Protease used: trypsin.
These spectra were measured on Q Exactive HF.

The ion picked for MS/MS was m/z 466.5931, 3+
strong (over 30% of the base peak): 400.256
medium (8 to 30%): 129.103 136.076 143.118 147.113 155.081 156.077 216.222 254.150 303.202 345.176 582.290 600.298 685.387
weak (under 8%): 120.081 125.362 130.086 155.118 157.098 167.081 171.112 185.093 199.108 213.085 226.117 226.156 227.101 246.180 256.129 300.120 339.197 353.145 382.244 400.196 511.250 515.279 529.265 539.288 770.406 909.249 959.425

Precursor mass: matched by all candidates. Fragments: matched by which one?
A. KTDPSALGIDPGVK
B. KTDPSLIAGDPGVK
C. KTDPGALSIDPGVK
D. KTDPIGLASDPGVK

Select A (KTDPSALGIDPGVK). Count the b and y ions that match: 10 for A, 7 for B, 7 for C and 6 for D.

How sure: 99%
Peaks accounted for: y1-H2O = 129.103; y1-NH3 = 130.086; internal LG-CO = 143.118; y1 = 147.113; internal PG = 155.081; internal GV = 157.098; internal PS-H2O = 167.081; internal LG = 171.112; internal PS = 185.093; internal DP = 213.085; y2 = 246.180; internal PGV = 254.150; b5-H2O(2+) = 256.129; internal DPS = 300.120; y3 = 303.202; b3 = 345.176; y4-H2O = 382.244; y4 = 400.256; b5-H2O = 511.250; y5 = 515.279; b5 = 529.265; b11-H2O(2+) = 539.288; b6-H2O = 582.290; b6 = 600.298; y7 = 685.387; b8 = 770.406